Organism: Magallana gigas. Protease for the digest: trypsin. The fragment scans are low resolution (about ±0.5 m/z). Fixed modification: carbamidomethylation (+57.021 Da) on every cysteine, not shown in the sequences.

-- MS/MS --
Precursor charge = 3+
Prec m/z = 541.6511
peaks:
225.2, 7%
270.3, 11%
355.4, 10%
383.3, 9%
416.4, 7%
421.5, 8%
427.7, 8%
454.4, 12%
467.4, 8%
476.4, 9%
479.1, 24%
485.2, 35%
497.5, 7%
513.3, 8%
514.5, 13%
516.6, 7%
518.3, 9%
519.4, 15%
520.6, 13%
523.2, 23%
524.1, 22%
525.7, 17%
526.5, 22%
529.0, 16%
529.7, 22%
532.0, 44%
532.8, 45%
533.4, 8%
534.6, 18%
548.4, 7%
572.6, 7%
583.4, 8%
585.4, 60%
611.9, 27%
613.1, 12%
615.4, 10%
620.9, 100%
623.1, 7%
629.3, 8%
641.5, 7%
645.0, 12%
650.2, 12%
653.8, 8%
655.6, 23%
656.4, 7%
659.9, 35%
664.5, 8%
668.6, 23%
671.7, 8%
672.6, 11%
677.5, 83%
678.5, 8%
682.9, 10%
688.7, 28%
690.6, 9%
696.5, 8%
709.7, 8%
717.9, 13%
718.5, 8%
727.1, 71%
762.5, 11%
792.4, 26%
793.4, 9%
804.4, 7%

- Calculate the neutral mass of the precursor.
  1621.931 Da [(m/z − 1.00728) × 3].

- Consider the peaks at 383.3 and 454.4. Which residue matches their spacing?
  The gap amounts to 71.1; the matching residue is alanine (A) at residue mass 71.0.

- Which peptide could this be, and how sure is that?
  VAVLATVQTPFHAIR
Probability: 0.99

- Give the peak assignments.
  270.3 b3 or y2-H2O; 383.3 b4; 421.5 y7²⁺; 454.4 b5; 485.2 y8²⁺ or y13³⁺; 585.4 y10²⁺; 620.9 y11²⁺; 668.6 b13²⁺ or y12-H2O²⁺; 677.5 y12²⁺; 727.1 y13²⁺; 762.5 y14²⁺

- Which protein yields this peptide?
  B box-type domain-containing protein (A0A8W8K3J1), residues 289 to 303; the same sequence is also encoded elsewhere (other genes: 1).

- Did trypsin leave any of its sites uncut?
  Count: 0.

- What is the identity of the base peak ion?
  For m/z 620.9, the assignment is y11²⁺: the last 11 residues (ATVQTPFHAIR), charge 2+.

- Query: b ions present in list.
  b4 and b5.